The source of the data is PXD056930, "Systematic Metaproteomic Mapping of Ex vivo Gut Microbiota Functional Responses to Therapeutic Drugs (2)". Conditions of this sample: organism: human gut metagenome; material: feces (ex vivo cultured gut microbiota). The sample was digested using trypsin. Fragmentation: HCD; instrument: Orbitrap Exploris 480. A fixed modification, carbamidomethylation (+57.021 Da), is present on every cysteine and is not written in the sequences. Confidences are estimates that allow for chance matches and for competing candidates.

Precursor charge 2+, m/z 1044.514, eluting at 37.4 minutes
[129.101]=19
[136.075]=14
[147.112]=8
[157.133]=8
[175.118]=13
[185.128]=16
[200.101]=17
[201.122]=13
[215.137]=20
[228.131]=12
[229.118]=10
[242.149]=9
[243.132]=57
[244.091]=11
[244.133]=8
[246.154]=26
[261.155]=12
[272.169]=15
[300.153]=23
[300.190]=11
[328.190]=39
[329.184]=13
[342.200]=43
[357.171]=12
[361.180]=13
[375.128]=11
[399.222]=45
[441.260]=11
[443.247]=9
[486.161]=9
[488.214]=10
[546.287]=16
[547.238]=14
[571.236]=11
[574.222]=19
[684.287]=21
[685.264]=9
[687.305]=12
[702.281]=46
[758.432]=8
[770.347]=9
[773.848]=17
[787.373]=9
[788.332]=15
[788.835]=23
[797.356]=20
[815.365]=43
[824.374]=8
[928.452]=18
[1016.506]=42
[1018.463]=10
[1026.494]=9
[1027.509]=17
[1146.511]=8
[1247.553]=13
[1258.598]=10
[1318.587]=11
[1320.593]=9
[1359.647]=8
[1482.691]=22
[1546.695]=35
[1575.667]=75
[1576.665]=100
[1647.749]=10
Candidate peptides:
1) LEVVTPEENM[Oxidation]GDVIGDLNK | 99%
Chemical formula: C88H146N22O34S
Calculated monoisotopic mass: 2087.0093 Da
Backbone bonds with an ion: 9 of 18
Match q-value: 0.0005
Peaks accounted for:
b2: 243.132
y15-H2O 2+: 815.365
b3: 342.200
y14: 1546.695
y14-CH4SO: 1482.691
a2: 215.137
y1-H2O: 129.101
y14 2+: 773.848
y5: 546.287
y2: 261.155
int(VVT): 300.190
y15: 1647.749
y12: 1320.593
y7: 758.432
y15 2+: 824.374
y1: 147.112
Likely co-fragmented peptide: VDIALPCATQNELDADDAR, 2+, precursor 1043.99. Ions: y1 175.118, y2 246.154, y3 361.180, b4 399.222, y12 1318.587, y14 1575.667